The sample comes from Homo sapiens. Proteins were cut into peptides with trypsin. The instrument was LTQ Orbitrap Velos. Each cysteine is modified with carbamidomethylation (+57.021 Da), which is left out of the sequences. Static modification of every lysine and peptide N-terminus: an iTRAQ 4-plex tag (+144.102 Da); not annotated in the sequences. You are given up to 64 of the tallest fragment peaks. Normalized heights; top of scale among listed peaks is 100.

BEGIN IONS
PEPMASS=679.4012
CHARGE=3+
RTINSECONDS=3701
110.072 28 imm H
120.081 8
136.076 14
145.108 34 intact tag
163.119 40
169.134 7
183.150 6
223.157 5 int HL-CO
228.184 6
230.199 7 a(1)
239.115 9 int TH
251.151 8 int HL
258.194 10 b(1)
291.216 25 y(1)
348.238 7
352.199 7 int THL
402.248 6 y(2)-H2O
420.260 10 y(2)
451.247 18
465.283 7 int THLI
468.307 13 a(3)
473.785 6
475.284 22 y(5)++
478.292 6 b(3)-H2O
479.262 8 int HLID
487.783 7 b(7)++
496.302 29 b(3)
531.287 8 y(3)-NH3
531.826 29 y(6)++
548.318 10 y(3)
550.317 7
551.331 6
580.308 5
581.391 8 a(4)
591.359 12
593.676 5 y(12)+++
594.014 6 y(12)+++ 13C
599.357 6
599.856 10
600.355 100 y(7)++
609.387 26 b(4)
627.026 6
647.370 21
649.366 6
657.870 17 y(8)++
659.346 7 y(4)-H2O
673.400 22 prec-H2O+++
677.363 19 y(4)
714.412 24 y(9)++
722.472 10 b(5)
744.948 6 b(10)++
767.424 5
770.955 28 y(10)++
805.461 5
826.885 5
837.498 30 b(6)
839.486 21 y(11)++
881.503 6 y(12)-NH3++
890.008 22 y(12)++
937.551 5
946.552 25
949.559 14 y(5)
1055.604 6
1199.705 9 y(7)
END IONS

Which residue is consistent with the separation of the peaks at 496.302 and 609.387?
The separation is 113.085, consistent with leucine or isoleucine (L/I) at residue mass 113.084.

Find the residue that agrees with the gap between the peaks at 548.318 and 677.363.
The step is 129.045; glutamate (E) has residue mass 129.043 and matches it.

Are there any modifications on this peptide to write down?
Nope.

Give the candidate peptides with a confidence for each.
- LTHLIDHLKEQEK [99%]